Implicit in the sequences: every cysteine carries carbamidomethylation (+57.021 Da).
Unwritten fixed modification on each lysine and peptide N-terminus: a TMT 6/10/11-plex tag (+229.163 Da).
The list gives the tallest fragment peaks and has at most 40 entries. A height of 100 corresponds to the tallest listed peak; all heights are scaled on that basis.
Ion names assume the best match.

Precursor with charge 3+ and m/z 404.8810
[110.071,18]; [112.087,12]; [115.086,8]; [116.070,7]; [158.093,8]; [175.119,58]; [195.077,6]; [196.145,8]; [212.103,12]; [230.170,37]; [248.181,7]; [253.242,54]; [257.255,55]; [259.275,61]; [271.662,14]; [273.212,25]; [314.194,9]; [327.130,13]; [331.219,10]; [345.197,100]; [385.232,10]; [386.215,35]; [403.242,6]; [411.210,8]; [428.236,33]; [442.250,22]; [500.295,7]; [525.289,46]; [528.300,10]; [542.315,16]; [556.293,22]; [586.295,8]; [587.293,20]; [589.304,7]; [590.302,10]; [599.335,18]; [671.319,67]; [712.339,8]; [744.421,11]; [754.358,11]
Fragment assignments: 175.119 is y(1) +R, 331.219 is y(2) +R, 542.315 is y(4) +PN, 271.662 is y(4)++, 345.197 is b(1) +D, 442.250 is b(2) +P, 556.293 is b(3) +N, 671.319 is b(4) +D, 158.093 is y(1)-NH3, 314.194 is y(2)-NH3, 428.236 is y(3)-NH3, 525.289 is y(4)-NH3, 754.358 is y(6)-NH3, 528.300 is a(3), 212.103 is int(PN), 327.130 is int(PND), 112.087 is immonium R-NH3, 230.170 is intact tag
Assignment: DPNDPNRR
Assignment confidence: 99%
Modified residues: only the fixed ones
Calculated monoisotopic mass: 1211.6210 Da
Precursor error: +0.2 ppm
Cleavages seen: 6 of 7
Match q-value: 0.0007
Species: Mytilus galloprovincialis
Observed mass: 1211.621 Da
Stretches of unproven order: P5-N6

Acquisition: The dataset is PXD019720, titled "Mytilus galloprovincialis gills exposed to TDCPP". The origin of the sample is Mytilus galloprovincialis. Recorded for this sample: run type: fraction series; material: gills; mixed conditions: control, solvent control (acetone) and TDCPP 10 µg/L at 7 and 28 days; extract: high pH reversed-phase peptide fraction; fraction: fraction 1. The protease used was trypsin. Spectra were acquired on LTQ Orbitrap Elite.